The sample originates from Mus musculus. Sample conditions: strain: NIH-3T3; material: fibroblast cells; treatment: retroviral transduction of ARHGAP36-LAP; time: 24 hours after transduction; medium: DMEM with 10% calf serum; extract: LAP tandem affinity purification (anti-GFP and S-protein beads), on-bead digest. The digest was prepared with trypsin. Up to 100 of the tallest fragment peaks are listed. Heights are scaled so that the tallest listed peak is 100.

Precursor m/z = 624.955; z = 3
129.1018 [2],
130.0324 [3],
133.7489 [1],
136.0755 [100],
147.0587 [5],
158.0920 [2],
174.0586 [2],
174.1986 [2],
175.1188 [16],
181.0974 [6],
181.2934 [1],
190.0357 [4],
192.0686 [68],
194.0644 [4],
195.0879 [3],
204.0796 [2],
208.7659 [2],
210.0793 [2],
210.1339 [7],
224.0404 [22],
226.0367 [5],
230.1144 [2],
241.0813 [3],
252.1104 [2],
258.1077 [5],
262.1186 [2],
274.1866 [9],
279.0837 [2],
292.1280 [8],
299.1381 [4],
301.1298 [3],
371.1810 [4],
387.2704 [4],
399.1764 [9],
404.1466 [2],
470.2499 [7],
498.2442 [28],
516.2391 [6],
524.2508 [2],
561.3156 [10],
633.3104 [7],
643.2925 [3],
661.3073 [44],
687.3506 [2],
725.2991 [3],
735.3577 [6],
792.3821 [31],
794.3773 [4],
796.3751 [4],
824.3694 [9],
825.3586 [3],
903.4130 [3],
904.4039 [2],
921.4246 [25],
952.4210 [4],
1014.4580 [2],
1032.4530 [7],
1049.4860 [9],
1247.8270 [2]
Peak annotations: 136.0755: immonium Y; 158.0920: y1-17; 175.1188: y1; 195.0879: b2; 230.1144: int(QE-28); 252.1104: b3; 258.1077: int(QE); 262.1186: int(GGF); 274.1866: y2; 292.1280: int(YQ); 371.1810: a4; 387.2704: y3; 399.1764: b4; 470.2499: a5; 498.2442: b5; 516.2391: y8-18^2; 561.3156: y4; 633.3104: a6; 643.2925: b6-18; 661.3073: b6; 735.3577: y5; 792.3821: y6; 796.3751: a7; 824.3694: b7; 903.4130: y7-18; 904.4039: y7-17; 921.4246: y7; 952.4210: b8; 1032.4530: y8-17; 1049.4860: y8
Peptide matches:
1. HGGFVYYQEGC[Propionamide]C[Propionamide]LVR (near certain, 99%)
PTMs: propionamide on C11 and propionamide on C12
Intensity explained: 69%
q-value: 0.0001
Protein: Prolyl endopeptidase-like (Prepl, Q8C167)
Organism: Mus musculus
Precursor neutral mass: 1871.843 Da